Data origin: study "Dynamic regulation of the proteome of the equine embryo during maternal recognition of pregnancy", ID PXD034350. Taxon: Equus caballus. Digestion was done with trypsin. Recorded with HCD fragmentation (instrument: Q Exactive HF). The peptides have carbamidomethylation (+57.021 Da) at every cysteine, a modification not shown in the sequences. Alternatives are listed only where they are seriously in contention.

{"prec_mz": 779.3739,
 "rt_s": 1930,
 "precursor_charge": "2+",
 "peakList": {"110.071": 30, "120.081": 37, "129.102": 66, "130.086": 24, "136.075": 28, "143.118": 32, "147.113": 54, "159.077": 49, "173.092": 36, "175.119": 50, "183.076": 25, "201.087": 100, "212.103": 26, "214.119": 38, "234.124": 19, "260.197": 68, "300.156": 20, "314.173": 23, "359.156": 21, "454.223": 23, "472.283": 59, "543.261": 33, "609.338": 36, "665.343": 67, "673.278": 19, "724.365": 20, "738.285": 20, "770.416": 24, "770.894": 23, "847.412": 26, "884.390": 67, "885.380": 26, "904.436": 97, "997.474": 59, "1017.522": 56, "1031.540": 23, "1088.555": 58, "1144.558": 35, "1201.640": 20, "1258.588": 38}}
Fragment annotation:
147.113,y1
260.197,y2
472.283,y4
609.338,y5
724.365,y6
884.390,y7
997.474,y8
1144.558,y9
1258.588,y10
201.087,b2
300.156,b3
129.102,y1-H2O
130.086,y1-NH3
183.076,b2-H2O
543.261,b5-H2O
173.092,a2
214.119,int. VN
110.071,imm(H)
120.081,imm(F)
Possible sequences: {"EAVNFICDHPDIK": "confident, 99%"}
Theoretical neutral mass: 1556.7293 Da
Precursor error: +2.5 ppm
Protein: Methylmalonate-semialdehyde/malonate-semialdehyde dehydrogenase [acylating], mitochondrial (ALDH6A1, A0A3Q2KSA1)
Position in protein: 243-255
Taxon: Equus caballus
Measured neutral mass: 1556.733 Da